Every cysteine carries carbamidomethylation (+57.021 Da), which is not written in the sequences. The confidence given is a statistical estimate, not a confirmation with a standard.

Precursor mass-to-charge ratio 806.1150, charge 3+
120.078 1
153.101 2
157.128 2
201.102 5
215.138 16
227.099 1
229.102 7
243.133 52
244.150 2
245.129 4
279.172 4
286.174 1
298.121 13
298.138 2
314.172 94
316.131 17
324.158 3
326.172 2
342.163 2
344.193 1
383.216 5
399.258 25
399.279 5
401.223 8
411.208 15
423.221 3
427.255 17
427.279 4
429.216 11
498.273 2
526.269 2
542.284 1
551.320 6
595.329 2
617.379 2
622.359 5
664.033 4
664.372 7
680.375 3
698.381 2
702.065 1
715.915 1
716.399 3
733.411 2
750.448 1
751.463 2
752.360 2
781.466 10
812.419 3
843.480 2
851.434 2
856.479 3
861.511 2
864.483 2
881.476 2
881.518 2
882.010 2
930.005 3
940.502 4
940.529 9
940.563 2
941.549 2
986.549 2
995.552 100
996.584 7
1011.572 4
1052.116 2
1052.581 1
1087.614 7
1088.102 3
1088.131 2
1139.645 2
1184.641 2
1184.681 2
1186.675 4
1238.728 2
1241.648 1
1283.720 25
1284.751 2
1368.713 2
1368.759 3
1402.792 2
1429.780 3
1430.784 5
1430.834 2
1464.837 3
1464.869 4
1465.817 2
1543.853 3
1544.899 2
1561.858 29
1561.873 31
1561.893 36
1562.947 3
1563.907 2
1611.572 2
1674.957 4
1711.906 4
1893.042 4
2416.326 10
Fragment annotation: 279.17 -> y2 +FL, 622.36 -> y5 +PFV, 750.45 -> y6 +K, 864.48 -> y7 +N, 1011.57 -> y8 +F, 1139.65 -> y9 +K, 1238.73 -> y10 +V, 1464.84 -> y12 +PE, 1561.87 -> y13 +P, 1674.96 -> y14 +I, 881.52 -> y15++ +S, 1893.04 -> y16 +M, 995.55 -> y17++ +P, 1087.61 -> y19++ +AI, 243.13 -> b2 +LE, 314.17 -> b3 +A, 427.26 -> b4 +I, 1543.85 -> y13-H2O, 986.55 -> y17-H2O++, 215.14 -> a2, 286.17 -> a3, 399.26 -> a4, 2416.33 -> precursor, 229.10 -> internal PM, 245.13 -> internal PF, 298.12 -> internal PMS-H2O, 316.13 -> internal PMS, 326.17 -> internal PEV, 423.22 -> internal PPEV, 429.22 -> internal IPMS, 526.27 -> internal PMSIP, 551.32 -> internal PPEVK, 120.08 -> imm F
Call: LEAIPMSIPPEVKFNKPFVFL - 0.99
Modifications: none
Formula: C118H182N24O28S
Calculated mass: 2415.3276 Da
Mass error: -1.8 ppm
Share of listed intensity explained: 61%
Bonds covered: 15 of 20
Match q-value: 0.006
Taxon: Homo sapiens
Neutral mass: 2415.323 Da

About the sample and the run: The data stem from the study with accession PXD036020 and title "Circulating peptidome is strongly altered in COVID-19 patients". This one is from Homo sapiens. Experimental condition: material: citrate plasma; extract: peptides (anion exchange enrichment, C18 SPE); clinical group: SARS-CoV-2 negative control. The workflow contained no protease digestion step. These spectra were measured on Q Exactive Plus.